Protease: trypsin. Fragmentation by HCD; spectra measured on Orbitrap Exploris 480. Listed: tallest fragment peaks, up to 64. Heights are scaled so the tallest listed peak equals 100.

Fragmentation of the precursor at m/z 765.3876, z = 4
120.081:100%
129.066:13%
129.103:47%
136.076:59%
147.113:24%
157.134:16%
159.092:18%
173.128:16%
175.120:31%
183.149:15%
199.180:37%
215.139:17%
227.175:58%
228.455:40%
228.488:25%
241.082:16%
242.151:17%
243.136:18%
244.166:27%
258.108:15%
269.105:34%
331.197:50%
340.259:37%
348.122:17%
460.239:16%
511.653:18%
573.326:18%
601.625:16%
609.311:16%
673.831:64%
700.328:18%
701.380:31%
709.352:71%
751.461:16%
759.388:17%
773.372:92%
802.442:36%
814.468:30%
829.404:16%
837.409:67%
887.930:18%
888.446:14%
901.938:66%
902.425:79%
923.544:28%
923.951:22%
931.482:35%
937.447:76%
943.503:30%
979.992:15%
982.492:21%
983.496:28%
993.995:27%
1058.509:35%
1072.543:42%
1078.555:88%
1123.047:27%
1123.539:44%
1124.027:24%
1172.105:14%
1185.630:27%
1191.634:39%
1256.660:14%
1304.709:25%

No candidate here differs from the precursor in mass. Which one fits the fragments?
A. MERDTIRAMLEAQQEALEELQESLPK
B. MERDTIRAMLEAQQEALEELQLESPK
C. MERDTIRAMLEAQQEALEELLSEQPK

It's B: MERDTIRAMLEAQQEALEELQLESPK.

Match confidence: 99%
Assigned peaks: {"129.103": "y1-H2O", "147.113": "y1", "215.139": "TI internal", "242.151": "LQ internal", "243.136": "LE internal", "244.166": "y2", "258.108": "QE internal", "331.197": "y3", "460.239": "y4", "573.326": "y5", "601.625": "b15(3+)", "609.311": "b10(2+)", "673.831": "b11(2+)", "701.380": "y6", "709.352": "b12(2+)", "773.372": "b13(2+)", "814.468": "y7", "829.404": "b21(3+)", "837.409": "b14(2+)", "901.938": "b15(2+)", "937.447": "b16(2+)", "943.503": "y8", "993.995": "b17(2+)", "1058.509": "b18(2+)", "1072.543": "y9", "1123.047": "b19(2+)", "1123.539": "b19(2+) M+1", "1185.630": "y10", "1256.660": "y11"}
Likely co-fragmented peptide: ILLIFEGTNEILR (2+, m/z 765.95): y1 175.120, b2 227.175, b3 340.259, y7 802.442, y8 931.482, y9 1078.555, y10 1191.634